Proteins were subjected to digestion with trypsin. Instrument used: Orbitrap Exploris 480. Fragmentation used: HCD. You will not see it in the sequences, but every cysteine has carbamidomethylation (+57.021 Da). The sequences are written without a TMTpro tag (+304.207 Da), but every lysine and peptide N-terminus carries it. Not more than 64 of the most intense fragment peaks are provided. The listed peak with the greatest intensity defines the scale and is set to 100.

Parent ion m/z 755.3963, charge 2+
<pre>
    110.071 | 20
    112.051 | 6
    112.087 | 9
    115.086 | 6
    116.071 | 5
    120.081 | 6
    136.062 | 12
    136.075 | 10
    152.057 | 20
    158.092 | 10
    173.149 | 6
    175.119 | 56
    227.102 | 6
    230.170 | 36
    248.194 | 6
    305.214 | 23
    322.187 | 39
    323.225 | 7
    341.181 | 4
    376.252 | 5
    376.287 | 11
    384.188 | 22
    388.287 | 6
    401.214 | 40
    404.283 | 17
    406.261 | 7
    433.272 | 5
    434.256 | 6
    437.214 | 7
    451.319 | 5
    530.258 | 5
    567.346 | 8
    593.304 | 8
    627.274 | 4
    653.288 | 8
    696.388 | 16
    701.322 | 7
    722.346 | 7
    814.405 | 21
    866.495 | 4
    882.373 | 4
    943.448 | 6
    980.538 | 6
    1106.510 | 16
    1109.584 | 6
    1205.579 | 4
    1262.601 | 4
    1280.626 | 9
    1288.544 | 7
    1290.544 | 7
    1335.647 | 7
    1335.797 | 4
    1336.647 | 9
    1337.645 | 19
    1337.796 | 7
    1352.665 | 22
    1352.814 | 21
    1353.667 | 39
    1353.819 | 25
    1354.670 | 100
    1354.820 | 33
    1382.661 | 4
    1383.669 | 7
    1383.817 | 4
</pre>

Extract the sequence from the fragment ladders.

With m/z 755.3963 and charge 2+, the precursor has a neutral mass of 1508.778 Da.

y series (read from the C-terminus; start 19.018, water plus a proton):
y1 175.119: +156.101 = R
y3 401.214: +226.095 = possibly E + P
y4 530.258: +129.044 = E
y6 701.322: +171.064 = possibly G + N
y7 814.405: +113.083 = L/I
y8 943.448: +129.043 = E
y9 1106.510: +163.062 = Y
Difference between MH+ and the last y ion: 403.28 = V with the terminal +304.21

Start at 1.007 (a proton) and follow the b series from the N-terminus:
b1 404.283: +403.276 = V with the terminal +304.21
b2 567.346: +163.063 = Y
b3 696.388: +129.042 = E
b5 866.495: +170.107 = possibly A + V, or G + L/I
b6 980.538: +114.043 = N
b7 1109.584: +129.046 = E
From the final b ion to the full peptide (MH+, water subtracted): 382.19 = an unread stretch

Across the two ladders, b 866.495 to the complement of y 701.322: 57.02 = G

What the steps support is VYELGNE<226.095>R; they leave the rest open. Each L may be isoleucine.

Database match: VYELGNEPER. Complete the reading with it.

The gap of 226.095 is PE, calculated 226.095.
Peptide mass: 1508.780 Da (calculated).

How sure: very high
Fragment ions: 112.09 immonium R-NH3, 136.08 immonium Y, 158.09 y1-NH3, 175.12 y1, 305.21 cleaved tag, 376.29 a1, 384.19 y3-NH3, 401.21 y3, 404.28 b1, 530.26 y4, 567.35 b2, 627.27 y5-NH3, 696.39 b3, 701.32 y6, 814.41 y7, 866.50 b5, 943.45 y8, 980.54 b6, 1106.51 y9, 1109.58 b7